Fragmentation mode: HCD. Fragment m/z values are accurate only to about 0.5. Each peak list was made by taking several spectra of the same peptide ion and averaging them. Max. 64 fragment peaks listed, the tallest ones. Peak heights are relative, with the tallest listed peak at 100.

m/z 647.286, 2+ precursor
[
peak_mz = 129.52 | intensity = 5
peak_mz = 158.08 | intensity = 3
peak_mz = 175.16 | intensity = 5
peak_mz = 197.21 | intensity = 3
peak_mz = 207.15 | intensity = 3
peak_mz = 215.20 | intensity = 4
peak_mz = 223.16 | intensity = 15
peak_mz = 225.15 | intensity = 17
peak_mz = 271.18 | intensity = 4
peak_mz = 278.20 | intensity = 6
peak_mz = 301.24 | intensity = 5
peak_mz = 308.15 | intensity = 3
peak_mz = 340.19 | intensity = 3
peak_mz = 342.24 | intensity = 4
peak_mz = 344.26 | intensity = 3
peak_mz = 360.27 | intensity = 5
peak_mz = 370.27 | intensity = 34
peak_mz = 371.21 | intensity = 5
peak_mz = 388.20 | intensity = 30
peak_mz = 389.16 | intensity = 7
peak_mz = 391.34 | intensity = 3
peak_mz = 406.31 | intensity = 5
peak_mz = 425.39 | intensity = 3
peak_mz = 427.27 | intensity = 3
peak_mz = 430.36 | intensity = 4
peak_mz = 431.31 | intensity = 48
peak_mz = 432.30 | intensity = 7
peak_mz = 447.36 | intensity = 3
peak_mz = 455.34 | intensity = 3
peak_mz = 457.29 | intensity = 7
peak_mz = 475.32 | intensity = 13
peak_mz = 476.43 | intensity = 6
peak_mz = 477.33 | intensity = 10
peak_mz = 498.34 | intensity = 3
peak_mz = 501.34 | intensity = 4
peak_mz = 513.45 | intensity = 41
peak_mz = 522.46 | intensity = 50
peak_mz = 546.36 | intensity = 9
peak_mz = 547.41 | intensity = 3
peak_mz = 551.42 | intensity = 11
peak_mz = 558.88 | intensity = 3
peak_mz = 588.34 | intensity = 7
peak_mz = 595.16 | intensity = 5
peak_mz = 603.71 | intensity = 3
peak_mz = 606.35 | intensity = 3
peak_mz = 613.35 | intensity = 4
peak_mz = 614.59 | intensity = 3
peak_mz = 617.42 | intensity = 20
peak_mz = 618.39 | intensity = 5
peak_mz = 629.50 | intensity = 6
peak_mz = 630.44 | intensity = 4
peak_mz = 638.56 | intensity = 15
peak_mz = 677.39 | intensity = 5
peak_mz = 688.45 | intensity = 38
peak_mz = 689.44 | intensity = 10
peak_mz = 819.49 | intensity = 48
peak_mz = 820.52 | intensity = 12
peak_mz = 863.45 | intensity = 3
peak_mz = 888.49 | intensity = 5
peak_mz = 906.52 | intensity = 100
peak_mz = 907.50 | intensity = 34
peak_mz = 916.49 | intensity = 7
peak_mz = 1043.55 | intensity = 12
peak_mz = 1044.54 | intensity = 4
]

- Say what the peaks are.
  175.16  y(1)
215.20  y(2)-NH3
223.16  a(2)
342.24  y(4)-H2O
370.27  b(3)-H2O
388.20  b(3)
389.16  b(3) 13C
431.31  y(5)
432.30  y(5) 13C
447.36  a(4)
457.29  b(4)-H2O
475.32  b(4)
476.43  b(4) 13C
513.45  y(11)-H2O^2
522.46  y(11)^2
546.36  y(6)
547.41  y(6) 13C
551.42  b(12)-H2O^2
588.34  b(5)-H2O
606.35  b(5)
617.42  y(7)
618.39  y(7) 13C
638.56  parent-H2O^2
677.39  b(6)
688.45  y(8)
689.44  y(8) 13C
819.49  y(9)
820.52  y(9) 13C
863.45  b(8)
888.49  y(10)-H2O
906.52  y(10)
907.50  y(10) 13C
916.49  b(9)-H2O
1043.55  y(11)

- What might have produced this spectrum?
  SYHSMAADAGAGR
Reliability: secure, 99%
Close rivals: n/a

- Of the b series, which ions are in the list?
  b3, b4, b5, b6 and b8.

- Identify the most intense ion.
  The peak at m/z 906.52 is assigned to y(10), which represents the last 10 residues (SMAADAGAGR), charge 1+.